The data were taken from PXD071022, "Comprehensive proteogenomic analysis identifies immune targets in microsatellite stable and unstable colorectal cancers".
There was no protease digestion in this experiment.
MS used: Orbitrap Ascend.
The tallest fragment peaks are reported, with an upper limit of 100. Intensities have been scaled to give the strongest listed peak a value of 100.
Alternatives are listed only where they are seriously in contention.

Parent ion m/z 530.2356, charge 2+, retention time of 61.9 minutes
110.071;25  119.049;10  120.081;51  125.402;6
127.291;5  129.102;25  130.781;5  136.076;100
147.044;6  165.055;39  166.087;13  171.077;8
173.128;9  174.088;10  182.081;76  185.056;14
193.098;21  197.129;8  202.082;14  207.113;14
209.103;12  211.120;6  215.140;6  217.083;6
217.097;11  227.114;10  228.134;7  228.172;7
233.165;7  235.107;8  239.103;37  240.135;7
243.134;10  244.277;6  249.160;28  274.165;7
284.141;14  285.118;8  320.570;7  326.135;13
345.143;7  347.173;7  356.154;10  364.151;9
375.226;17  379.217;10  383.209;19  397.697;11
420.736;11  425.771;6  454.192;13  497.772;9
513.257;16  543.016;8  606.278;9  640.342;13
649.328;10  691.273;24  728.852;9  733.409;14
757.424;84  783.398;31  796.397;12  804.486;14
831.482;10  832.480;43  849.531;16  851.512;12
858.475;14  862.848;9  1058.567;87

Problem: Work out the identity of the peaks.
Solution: 136.076 (imm(Y)) | 182.081 (y1) | 120.081 (imm(F)) | 239.103 (y2) | 207.113 (a2) | 454.192 (y4) | 326.135 (y3) | 217.097 (b2-H2O) | 364.151 (b3) | 606.278 (b5) | 235.107 (b2) | 345.143 (internal EQS)

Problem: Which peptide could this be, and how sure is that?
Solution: FSELEQSGY (near certain)

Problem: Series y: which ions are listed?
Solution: y1, y2, y3 and y4.

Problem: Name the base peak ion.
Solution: The ion observed at m/z 136.076 is imm(Y). It represents the immonium ion of tyrosine.

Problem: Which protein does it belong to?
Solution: T-cell surface glycoprotein CD3 epsilon chain (CD3E, P07766), residues 87 to 95.